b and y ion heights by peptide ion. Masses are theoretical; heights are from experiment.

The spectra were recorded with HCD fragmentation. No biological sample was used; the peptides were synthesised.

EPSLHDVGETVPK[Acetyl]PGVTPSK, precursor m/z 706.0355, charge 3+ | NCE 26
```
MZ=952.546; ab=1.000; label=y9
MZ=476.777; ab=0.960; label=y9 2+
MZ=685.388; ab=0.550; label=y7
MZ=1164.553; ab=0.190; label=b11
MZ=1065.485; ab=0.140; label=b10
MZ=533.246; ab=0.130; label=b10 2+
MZ=331.198; ab=0.070; label=y3
MZ=526.311; ab=0.060; label=y10 2+
MZ=343.198; ab=0.050; label=y7 2+
MZ=582.780; ab=0.050; label=b11 2+
MZ=432.245; ab=0.040; label=y4
MZ=855.493; ab=0.040; label=y8
MZ=964.437; ab=0.040; label=b9
MZ=147.113; ab=0.030; label=y1
MZ=778.373; ab=0.030; label=b7
MZ=835.394; ab=0.030; label=b8
```

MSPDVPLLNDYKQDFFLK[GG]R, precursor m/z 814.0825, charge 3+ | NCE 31
```
MZ=956.010; ab=1.000; label=y14 2+
MZ=1111.584; ab=0.150; label=y17 2+
MZ=1005.544; ab=0.120; label=y15 2+
MZ=850.941; ab=0.090; label=y12 2+
MZ=1067.563; ab=0.080; label=y7
MZ=219.080; ab=0.070; label=b2
MZ=794.399; ab=0.070; label=y11 2+
MZ=907.483; ab=0.070; label=y13 2+
MZ=1063.057; ab=0.070; label=y16 2+
MZ=824.478; ab=0.060; label=y5
MZ=939.505; ab=0.060; label=y6
MZ=679.864; ab=0.050; label=y9 2+
MZ=175.119; ab=0.040; label=y1
MZ=417.257; ab=0.030; label=y2
MZ=530.228; ab=0.030; label=b5
MZ=677.409; ab=0.030; label=y4
MZ=1155.100; ab=0.030; label=y18 2+
MZ=1195.658; ab=0.030; label=y8
MZ=431.159; ab=0.020; label=b4
MZ=530.341; ab=0.020; label=y3
MZ=598.333; ab=0.020; label=y8 2+
MZ=1358.722; ab=0.020; label=y9
MZ=1587.791; ab=0.020; label=y11
MZ=737.378; ab=0.010; label=y10 2+
```

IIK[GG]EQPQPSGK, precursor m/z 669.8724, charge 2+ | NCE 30
```
MZ=613.330; ab=1.000; label=y6
MZ=388.219; ab=0.690; label=y4
MZ=556.788; ab=0.600; label=y9 2+
MZ=1112.569; ab=0.490; label=y9
MZ=870.432; ab=0.480; label=y8
MZ=469.313; ab=0.200; label=b3
MZ=951.526; ab=0.160; label=b7
MZ=227.175; ab=0.150; label=b2
MZ=726.414; ab=0.130; label=b5
MZ=741.389; ab=0.110; label=y7
MZ=204.134; ab=0.070; label=y2
MZ=291.166; ab=0.060; label=y3
MZ=598.356; ab=0.050; label=b4
MZ=516.278; ab=0.030; label=y5
MZ=147.113; ab=0.020; label=y1
MZ=1135.611; ab=0.020; label=b9
MZ=1225.654; ab=0.020; label=y10
```

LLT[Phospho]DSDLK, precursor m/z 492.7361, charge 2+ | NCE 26
```
MZ=260.197; ab=1.000; label=y2
MZ=758.297; ab=0.610; label=y6
MZ=227.175; ab=0.580; label=b2
MZ=871.381; ab=0.380; label=y7
MZ=577.283; ab=0.280; label=y5
MZ=147.113; ab=0.230; label=y1
MZ=436.194; ab=0.230; label=y7 2+
MZ=725.275; ab=0.220; label=b6
MZ=462.256; ab=0.190; label=y4
MZ=408.189; ab=0.100; label=b3
MZ=523.216; ab=0.070; label=b4
MZ=375.224; ab=0.030; label=y3
```

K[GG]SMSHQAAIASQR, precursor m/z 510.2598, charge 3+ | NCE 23
```
MZ=478.224; ab=1.000; label=b8 2+
MZ=442.706; ab=0.710; label=b7 2+
MZ=461.247; ab=0.680; label=y4
MZ=407.187; ab=0.610; label=b6 2+
MZ=534.766; ab=0.600; label=b9 2+
MZ=574.331; ab=0.540; label=y5
MZ=645.368; ab=0.460; label=y6
MZ=716.405; ab=0.350; label=y7
MZ=600.301; ab=0.260; label=y11 2+
MZ=390.210; ab=0.220; label=y3
MZ=643.817; ab=0.220; label=y12 2+
MZ=570.285; ab=0.210; label=b10 2+
MZ=685.309; ab=0.170; label=b5
MZ=422.735; ab=0.140; label=y8 2+
MZ=343.158; ab=0.070; label=b5 2+
MZ=330.177; ab=0.060; label=b2
MZ=955.441; ab=0.060; label=b8
MZ=287.669; ab=0.050; label=y5 2+
MZ=844.464; ab=0.050; label=y8
MZ=175.119; ab=0.020; label=y1
MZ=303.178; ab=0.020; label=y2
MZ=323.188; ab=0.020; label=y6 2+
MZ=548.250; ab=0.020; label=b4
MZ=613.801; ab=0.020; label=b11 2+
MZ=884.404; ab=0.020; label=b7
MZ=231.127; ab=0.010; label=y4 2+
MZ=813.367; ab=0.010; label=b6
```

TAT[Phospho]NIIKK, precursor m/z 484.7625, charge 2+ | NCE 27
```
MZ=173.092; ab=1.000; label=b2
MZ=147.113; ab=0.750; label=y1
MZ=275.208; ab=0.680; label=y2
MZ=615.419; ab=0.550; label=y5
MZ=796.433; ab=0.510; label=y6
MZ=388.292; ab=0.370; label=y3
MZ=581.233; ab=0.310; label=b5
MZ=434.239; ab=0.230; label=y7 2+
MZ=501.376; ab=0.220; label=y4
MZ=867.470; ab=0.170; label=y7
MZ=398.720; ab=0.160; label=y6 2+
MZ=354.106; ab=0.120; label=b3
MZ=694.317; ab=0.110; label=b6
MZ=468.149; ab=0.080; label=b4
```

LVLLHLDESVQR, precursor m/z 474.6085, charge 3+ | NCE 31
```
MZ=492.249; ab=1.000; label=y8 2+
MZ=605.333; ab=0.440; label=y10 2+
MZ=846.432; ab=0.300; label=y7
MZ=733.348; ab=0.250; label=y6
MZ=213.160; ab=0.220; label=b2
MZ=654.867; ab=0.220; label=y11 2+
MZ=548.791; ab=0.210; label=y9 2+
MZ=618.321; ab=0.110; label=y5
MZ=983.490; ab=0.100; label=y8
MZ=489.278; ab=0.080; label=y4
MZ=175.119; ab=0.050; label=y1
MZ=303.178; ab=0.040; label=y2
MZ=402.246; ab=0.030; label=y3
MZ=326.244; ab=0.020; label=b3
MZ=576.387; ab=0.020; label=b5
MZ=1096.575; ab=0.020; label=y9
```

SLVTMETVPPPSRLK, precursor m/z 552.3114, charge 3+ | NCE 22
```
MZ=727.905; ab=1.000; label=y13 2+
MZ=678.371; ab=0.600; label=y12 2+
MZ=201.123; ab=0.350; label=b2
MZ=397.748; ab=0.350; label=y7 2+
MZ=794.488; ab=0.250; label=y7
MZ=627.847; ab=0.150; label=y11 2+
MZ=300.192; ab=0.100; label=b3
MZ=562.327; ab=0.070; label=y10 2+
MZ=697.436; ab=0.050; label=y6
MZ=762.370; ab=0.040; label=b7
MZ=401.239; ab=0.030; label=b4
MZ=661.323; ab=0.030; label=b6
MZ=600.383; ab=0.020; label=y5
MZ=497.806; ab=0.010; label=y9 2+
```

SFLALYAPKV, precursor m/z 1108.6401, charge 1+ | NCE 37
```
MZ=348.192; ab=1.000; label=b3
MZ=235.108; ab=0.640; label=b2
MZ=419.229; ab=0.480; label=b4
MZ=343.234; ab=0.360; label=y3
MZ=246.181; ab=0.220; label=y2
MZ=414.271; ab=0.080; label=y4
MZ=532.313; ab=0.080; label=b5
MZ=577.334; ab=0.020; label=y5
MZ=695.376; ab=0.010; label=b6
```